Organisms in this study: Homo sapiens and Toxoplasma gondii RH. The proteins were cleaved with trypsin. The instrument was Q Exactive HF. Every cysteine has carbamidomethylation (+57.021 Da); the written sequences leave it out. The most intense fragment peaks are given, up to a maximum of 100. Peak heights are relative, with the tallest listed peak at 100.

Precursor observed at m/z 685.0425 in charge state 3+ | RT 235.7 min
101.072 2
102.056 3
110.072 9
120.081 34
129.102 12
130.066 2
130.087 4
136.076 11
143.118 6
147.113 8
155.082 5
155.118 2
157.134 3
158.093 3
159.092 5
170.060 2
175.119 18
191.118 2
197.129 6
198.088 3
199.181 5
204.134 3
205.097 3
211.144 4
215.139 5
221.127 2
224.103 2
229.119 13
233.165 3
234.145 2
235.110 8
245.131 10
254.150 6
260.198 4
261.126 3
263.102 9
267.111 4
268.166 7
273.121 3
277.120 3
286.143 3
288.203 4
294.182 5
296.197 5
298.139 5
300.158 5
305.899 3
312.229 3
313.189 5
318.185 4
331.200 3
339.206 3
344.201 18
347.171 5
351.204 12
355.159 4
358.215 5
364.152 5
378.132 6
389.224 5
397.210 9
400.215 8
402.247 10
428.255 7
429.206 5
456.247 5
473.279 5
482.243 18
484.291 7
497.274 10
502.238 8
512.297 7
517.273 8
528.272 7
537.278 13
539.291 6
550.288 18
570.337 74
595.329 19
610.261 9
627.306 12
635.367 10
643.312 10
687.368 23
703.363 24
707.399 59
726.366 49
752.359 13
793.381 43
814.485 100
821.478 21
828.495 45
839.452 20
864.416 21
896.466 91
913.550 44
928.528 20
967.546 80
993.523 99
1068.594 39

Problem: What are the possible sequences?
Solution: EAVEVVASSLTFLHPANLR
P(correct): 0.98

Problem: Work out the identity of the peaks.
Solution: a1 102.056, imm. H 110.072, imm. F 120.081, y1-NH3 158.093, y1 175.119, y2 288.203, b3 300.158, y3 402.247, b4 429.206, y4-NH3 456.247, y4 473.279, b5 528.272, y5 570.337, y6 707.399, y8 967.546, y9 1068.594